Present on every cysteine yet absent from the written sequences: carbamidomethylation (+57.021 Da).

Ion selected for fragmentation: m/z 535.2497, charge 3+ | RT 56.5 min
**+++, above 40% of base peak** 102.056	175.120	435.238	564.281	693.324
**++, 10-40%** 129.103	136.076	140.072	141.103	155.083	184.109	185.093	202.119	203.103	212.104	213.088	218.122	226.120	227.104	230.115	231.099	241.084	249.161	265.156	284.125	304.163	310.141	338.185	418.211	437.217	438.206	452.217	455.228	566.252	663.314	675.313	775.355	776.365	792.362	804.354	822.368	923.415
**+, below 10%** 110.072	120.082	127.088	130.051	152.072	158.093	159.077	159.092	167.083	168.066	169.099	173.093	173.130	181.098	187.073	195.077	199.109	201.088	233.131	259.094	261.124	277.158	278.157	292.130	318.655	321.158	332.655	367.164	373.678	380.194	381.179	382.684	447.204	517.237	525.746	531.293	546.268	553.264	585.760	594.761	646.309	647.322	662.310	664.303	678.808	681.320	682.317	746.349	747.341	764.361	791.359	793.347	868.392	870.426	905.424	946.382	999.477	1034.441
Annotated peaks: 102.056 E immonium, 127.088 internal GP-CO, 136.076 Y immonium, 141.103 internal PA-CO, 155.083 internal GP, 158.093 y1-NH3, 169.099 internal PA, 175.120 y1, 181.098 internal TP-H2O, 199.109 internal TP, 202.119 a2, 203.103 internal ET-CO, 212.104 b2-H2O, 213.088 b2-NH3, 218.122 y3 2+, 226.120 internal PAG, 227.104 internal PE, 230.115 b2, 231.099 internal ET, 233.131 internal PY-CO, 241.084 internal EE-H2O, 259.094 internal EE, 261.124 internal PY, 284.125 internal GPE, 310.141 b3-NH3, 321.158 y2-NH3, 338.185 y2, 380.194 b4-H2O, 381.179 b4-NH3, 418.211 y3-NH3, 435.238 y3, 437.217 b5-H2O, 438.206 b5-NH3, 452.217 internal PAGPE, 455.228 b5, 546.268 y4-H2O, 553.264 internal PAGPET, 564.281 y4, 566.252 y9-H2O 2+, 594.761 y10-H2O 2+, 663.314 b7-H2O, 664.303 b7-NH3, 675.313 y5-H2O, 678.808 y12-H2O 2+, 681.320 b7, 693.324 y5, 764.361 b8-H2O, 804.354 y6-H2O, 822.368 y6, 923.415 y7, 1034.441 y8-H2O
Proposed sequence: QTPAGPETEEEPYR
Probability correct: 99%
Calculated monoisotopic mass: 1602.7162 Da | Precursor error: +6.9 ppm | Share of listed intensity explained: 69% | Source protein: Metaxin-1 (MTX1, Q13505) | Location: 403-416 | Order not fixed by the main ion series: Q1-T2, P3-G5, P6-E7

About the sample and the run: Source organism: Homo sapiens. Experimental condition: method: Q Exactive, LC-MS/MS. Digested with trypsin. The experiment used HCD for fragmentation.